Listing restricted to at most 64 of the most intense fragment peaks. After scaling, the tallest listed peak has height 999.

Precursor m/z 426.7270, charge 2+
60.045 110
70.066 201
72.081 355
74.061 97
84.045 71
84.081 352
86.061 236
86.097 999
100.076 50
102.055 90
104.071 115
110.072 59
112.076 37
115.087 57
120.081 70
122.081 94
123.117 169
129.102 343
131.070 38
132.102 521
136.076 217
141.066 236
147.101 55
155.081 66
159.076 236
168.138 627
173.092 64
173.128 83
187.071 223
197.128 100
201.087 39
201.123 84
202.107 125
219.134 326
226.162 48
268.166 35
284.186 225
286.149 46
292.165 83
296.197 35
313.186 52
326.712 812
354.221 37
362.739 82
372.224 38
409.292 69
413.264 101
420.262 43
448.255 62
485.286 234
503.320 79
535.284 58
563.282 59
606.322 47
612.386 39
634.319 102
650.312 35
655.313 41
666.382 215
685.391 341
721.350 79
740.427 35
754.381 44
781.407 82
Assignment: ADYKGVSL
Est. probability: 99%
Close rivals: none
Modifications: none
Theoretical neutral mass: 851.4389 Da
Matched intensity: 42%
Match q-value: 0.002
Source protein: Alpha-tocopherol transfer protein-like (TTPAL, Q9BTX7)
Position in protein: 187-194
Interpreted peaks: 132.102 y1, 219.134 y2, 503.320 y5, 666.382 y6, 781.407 y7, 187.071 b2, 634.319 b6, 721.350 b7, 201.123 y2-H2O, 159.076 a2, 606.322 a6, 372.224 int KGVS, 448.255 int YKGV, 60.045 imm S, 72.081 imm V, 84.081 imm K-NH3, 86.097 imm L/I, 136.076 imm Y

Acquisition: Species of origin: Homo sapiens. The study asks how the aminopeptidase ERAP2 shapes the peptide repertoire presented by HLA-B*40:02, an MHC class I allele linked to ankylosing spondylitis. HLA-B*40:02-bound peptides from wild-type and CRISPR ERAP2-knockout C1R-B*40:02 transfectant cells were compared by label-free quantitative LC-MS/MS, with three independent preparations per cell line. Experimental condition: strain: HMy2.C1R transfected with HLA-B*40:02; material: B lymphoblastoid cells; extract: HLA class I-bound peptides (W6/32 immunoaffinity, acid elution). Enzyme field: none; sample not digested. For these measurements the instrument was Q Exactive and fragmentation was done by HCD.